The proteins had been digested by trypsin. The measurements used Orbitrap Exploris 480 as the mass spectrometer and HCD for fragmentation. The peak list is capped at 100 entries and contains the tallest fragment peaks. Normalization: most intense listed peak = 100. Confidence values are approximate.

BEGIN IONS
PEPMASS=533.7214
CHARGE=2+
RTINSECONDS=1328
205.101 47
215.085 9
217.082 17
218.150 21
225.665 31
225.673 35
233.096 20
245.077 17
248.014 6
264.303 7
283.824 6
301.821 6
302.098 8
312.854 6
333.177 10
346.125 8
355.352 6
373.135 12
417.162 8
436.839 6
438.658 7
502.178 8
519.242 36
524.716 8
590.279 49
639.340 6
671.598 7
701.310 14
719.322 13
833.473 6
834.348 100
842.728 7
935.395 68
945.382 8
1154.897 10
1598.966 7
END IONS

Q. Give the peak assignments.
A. 218.150 -> y2 +AK; 333.177 -> y3 +D; 519.242 -> y5 +GE; 590.279 -> y6 +A; 719.322 -> y7 +E; 834.348 -> y8 +D; 935.395 -> y9 +T; 233.096 -> b2 +MT; 701.310 -> y7-H2O; 215.085 -> b2-H2O; 205.101 -> a2; 524.716 -> prec-H2O++; 217.082 -> int(TD); 245.077 -> int(DE); 302.098 -> int(GED); 346.125 -> int(TDE); 373.135 -> int(DEAG); 417.162 -> int(TDEA)

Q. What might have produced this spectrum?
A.
1) MTDEAGEDAK	0.99

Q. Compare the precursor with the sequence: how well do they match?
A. The calculated value is m/z 533.7215, and the resulting error is -0.2 ppm.